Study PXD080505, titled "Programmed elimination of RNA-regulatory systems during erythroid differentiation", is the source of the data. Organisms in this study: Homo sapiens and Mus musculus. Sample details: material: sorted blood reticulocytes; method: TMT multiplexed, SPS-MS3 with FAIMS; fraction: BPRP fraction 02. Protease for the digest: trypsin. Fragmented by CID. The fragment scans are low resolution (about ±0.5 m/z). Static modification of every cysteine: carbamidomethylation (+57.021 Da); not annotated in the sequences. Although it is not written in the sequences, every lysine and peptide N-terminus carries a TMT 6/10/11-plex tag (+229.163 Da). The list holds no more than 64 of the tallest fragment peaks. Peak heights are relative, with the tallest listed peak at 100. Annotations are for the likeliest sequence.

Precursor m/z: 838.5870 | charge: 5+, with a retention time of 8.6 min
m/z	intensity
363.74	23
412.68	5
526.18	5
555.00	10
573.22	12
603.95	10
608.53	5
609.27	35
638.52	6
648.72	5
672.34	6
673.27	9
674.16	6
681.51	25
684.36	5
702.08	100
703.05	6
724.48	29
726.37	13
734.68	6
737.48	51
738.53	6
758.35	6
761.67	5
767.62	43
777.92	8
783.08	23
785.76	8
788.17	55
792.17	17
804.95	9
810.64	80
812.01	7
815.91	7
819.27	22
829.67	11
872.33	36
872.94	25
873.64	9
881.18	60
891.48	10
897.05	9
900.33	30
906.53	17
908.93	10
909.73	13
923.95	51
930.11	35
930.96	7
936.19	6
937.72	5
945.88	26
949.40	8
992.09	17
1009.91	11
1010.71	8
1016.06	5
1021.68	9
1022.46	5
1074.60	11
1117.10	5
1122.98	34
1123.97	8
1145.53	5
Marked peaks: 684.36 = y(6)+; 1145.53 = y(10)+; 573.22 = y(10)++; 702.08 = y(13)++; 737.48 = y(14)++; 788.17 = y(15)++; 881.18 = y(17)++; 945.88 = y(18)++; 1009.91 = y(19)++; 1074.60 = y(20)++; 1021.68 = b(15)++; 829.67 = b(19)+++; 930.11 = b(22)+++; 992.09 = b(24)+++; 726.37 = b(4)-H3PO4+; 363.74 = b(4)-H3PO4++; 555.00 = b(7)-H3PO4++; 783.08 = b(11)-H3PO4++; 767.62 = b(10)++ or b(17)+++; 810.64 = b(18)+++ or y(23)+++; 908.93 = b(13)++ or b(14)-H3PO4++; 819.27 = prec-H3PO4^5
Interpretation: ERQT(+79.97)PERPTEEPGPQEEEGETAGEAPQVHHAATER, probable
PTMs: phosphorylation on T4
Monoisotopic mass: 4187.8984 Da
Bonds covered: 11 of 34
Protein: Spectrin beta chain, erythrocytic (Sptb, P15508)
Measured neutral mass: 4187.899 Da
Order not fixed by the main ion series: E1-Q15, G23-E24, P26-H29, H30-R35